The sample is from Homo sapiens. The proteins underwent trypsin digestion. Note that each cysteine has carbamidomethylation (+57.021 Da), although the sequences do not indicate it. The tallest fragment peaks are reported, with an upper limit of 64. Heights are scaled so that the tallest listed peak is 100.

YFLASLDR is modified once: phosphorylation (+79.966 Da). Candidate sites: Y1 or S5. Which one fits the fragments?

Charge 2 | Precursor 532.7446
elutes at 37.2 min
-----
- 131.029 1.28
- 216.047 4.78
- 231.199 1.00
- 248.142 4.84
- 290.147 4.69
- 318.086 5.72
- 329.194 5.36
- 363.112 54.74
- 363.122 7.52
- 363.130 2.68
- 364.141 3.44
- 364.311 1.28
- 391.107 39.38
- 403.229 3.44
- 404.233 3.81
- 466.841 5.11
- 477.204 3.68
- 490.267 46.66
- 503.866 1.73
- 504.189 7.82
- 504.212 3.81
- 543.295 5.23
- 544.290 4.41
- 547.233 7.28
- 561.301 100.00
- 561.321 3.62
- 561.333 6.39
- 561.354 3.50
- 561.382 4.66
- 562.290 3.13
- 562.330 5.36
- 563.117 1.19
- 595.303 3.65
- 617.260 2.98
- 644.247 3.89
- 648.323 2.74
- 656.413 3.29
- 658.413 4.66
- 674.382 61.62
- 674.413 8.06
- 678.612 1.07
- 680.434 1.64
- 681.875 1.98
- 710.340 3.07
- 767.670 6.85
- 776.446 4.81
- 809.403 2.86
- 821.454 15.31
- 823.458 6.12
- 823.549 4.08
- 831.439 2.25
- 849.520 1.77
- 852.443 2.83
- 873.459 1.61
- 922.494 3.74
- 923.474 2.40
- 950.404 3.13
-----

Assigned site Y1: Y[Phospho]FLASLDR. Looking at y4 at 490.267, y5 at 561.301 and y6 at 674.382, the match is with Y1, not with S5.

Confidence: secure
Marked peaks: 290.147 = y2 | 363.112 = a2 | 391.107 = b2 | 403.229 = y3 | 490.267 = y4 | 504.189 = b3 | 543.295 = y5-H2O | 561.301 = y5 | 644.247 = b5-H2O | 674.382 = y6 | 821.454 = y7